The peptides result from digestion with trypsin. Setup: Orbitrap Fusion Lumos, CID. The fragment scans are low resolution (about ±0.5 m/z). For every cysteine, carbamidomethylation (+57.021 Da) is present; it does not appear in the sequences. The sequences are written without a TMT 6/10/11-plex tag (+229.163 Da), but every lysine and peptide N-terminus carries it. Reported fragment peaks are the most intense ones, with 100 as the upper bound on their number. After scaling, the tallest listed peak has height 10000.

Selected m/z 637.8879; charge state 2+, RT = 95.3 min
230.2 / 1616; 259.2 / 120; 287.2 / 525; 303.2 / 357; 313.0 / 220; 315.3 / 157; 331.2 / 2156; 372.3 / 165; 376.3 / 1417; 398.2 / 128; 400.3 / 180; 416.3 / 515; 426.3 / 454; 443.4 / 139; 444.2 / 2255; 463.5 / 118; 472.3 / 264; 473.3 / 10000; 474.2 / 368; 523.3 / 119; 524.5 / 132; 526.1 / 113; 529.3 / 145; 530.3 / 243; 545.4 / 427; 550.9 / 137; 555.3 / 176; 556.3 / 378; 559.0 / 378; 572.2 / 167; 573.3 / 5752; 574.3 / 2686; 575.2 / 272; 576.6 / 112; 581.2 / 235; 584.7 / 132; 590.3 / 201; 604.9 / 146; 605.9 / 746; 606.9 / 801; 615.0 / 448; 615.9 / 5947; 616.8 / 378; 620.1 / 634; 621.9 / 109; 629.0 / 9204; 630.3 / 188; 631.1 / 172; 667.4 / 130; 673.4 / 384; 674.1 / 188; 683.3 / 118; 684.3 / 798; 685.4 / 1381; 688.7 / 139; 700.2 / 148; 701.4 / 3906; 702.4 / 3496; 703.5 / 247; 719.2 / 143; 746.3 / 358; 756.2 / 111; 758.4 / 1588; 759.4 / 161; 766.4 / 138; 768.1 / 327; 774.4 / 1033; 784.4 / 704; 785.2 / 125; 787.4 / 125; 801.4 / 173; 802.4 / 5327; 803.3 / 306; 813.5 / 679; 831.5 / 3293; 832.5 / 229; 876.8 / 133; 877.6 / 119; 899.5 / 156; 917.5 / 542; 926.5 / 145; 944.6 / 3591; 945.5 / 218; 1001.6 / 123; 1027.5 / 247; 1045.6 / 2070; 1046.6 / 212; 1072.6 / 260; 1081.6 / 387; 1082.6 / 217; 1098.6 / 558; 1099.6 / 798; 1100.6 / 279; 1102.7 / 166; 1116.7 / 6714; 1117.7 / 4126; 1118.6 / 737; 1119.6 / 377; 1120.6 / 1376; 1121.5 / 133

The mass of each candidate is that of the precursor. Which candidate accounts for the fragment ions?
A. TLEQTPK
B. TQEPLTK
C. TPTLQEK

A; TLEQTPK.

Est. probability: 0.98
Peak annotations: 303.2 a1; 331.2 b1; 376.3 y1; 426.3 b2-H2O; 444.2 b2; 473.3 y2; 474.2 y2 iso1; 545.4 a3; 573.3 b3; 574.3 y3; 575.2 y3 iso1; 629.0 precursor-H2O^2; 673.4 a4; 685.4 y4-NH3; 701.4 b4; 702.4 y4; 703.5 y4 iso1; 774.4 a5; 784.4 b5-H2O; 785.2 b5-H2O iso1; 802.4 b5; 803.3 b5 iso1; 813.5 y5-H2O; 831.5 y5; 832.5 y5 iso1; 944.6 y6; 945.5 y6 iso1